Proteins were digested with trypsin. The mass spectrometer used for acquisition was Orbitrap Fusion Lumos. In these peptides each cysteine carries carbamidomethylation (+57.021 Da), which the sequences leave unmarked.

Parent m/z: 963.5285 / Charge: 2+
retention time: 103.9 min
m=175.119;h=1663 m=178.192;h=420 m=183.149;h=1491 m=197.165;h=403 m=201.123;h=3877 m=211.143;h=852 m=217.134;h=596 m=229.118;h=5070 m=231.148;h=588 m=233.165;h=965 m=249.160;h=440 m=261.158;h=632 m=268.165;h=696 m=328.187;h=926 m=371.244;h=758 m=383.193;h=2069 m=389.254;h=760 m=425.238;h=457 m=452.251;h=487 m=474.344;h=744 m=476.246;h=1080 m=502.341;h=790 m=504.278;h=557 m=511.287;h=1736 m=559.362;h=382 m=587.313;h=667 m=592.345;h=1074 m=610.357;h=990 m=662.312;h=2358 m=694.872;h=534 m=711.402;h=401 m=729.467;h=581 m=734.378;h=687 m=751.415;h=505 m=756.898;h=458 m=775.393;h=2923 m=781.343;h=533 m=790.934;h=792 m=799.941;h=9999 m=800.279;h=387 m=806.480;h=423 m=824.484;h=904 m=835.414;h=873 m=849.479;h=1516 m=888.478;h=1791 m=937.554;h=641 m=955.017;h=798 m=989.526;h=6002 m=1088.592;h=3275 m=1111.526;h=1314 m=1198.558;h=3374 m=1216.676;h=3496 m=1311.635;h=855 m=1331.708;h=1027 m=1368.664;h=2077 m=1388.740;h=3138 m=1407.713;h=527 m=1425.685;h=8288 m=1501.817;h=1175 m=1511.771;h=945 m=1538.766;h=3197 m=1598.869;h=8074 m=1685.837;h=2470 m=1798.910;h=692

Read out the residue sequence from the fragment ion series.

The precursor's neutral mass is 1925.042 Da, given m/z 963.5285 and charge 2+.

The y ions, taken from the C-terminus, build up from water plus a proton (19.018):
y1 175.119: +156.101 = R
y(n) 476.246: +301.127 = a gap of unknown composition
y(n) 662.312: +186.066 = a gap that fits W, or A + D, or E + G (order open)
y(n) 775.393: +113.081 = L/I
y(n) 888.478: +113.085 = L/I
y(n) 989.526: +101.048 = T
y(n) 1088.592: +99.066 = V
y(n) 1216.676: +128.084 = K
y(n) 1331.708: +115.032 = D
y(n) 1388.740: +57.032 = G
y(n) 1501.817: +113.077 = L/I
y(n) 1598.869: +97.052 = P
Remainder from the last y ion to MH+: 327.18 = a gap of unknown composition

b-ion series, N-terminus onward, starting at 1.007 (a proton):
b2 229.118: +228.111 = a gap that fits D + L/I, or E + V, or M + P (order open)
b3 328.187: +99.069 = V
b4 425.238: +97.051 = P

From these steps alone: [228.111 Da]VPLGDKVTLL[186.066 Da][301.127 Da]R. L stands for leucine or isoleucine, which have the same mass.

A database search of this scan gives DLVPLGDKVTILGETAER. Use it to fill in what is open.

228.111 = DL (calculated 228.111)
186.066 = GE (calculated 186.064)
301.127 = TAE (calculated 301.127)
Calculated mass 1925.047 Da; observed 1925.042 Da.

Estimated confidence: confident
Peak annotations: 175.119 y1; 183.149 internal-PL-CO; 201.123 a2; 211.143 internal-PL; 229.118 b2; 268.165 internal-PLG; 328.187 b3; 383.193 internal-PLGD; 425.238 b4; 476.246 y4; 511.287 b10-NH3++; 610.357 internal-PLGDKV; 662.312 y6; 694.872 y13++; 751.415 y14++; 775.393 y7; 790.934 y15-H2O++; 799.941 y15++; 849.479 y16++; 888.478 y8; 955.017 precursor-NH3++; 989.526 y9; 1088.592 y10; 1216.676 y11; 1331.708 y12; 1388.740 y13; 1501.817 y14; 1598.869 y15
Probably mixed in: KLFIGGLSFETTEESLR (2+), giving 389.254 b3; 502.341 b4; 504.278 y4; 559.362 b5; 729.467 b7; 835.414 y7; 1111.526 y9; 1198.558 y10; 1311.635 y11; 1368.664 y12; 1425.685 y13; 1538.766 y14; 1685.837 y15; 1798.910 y16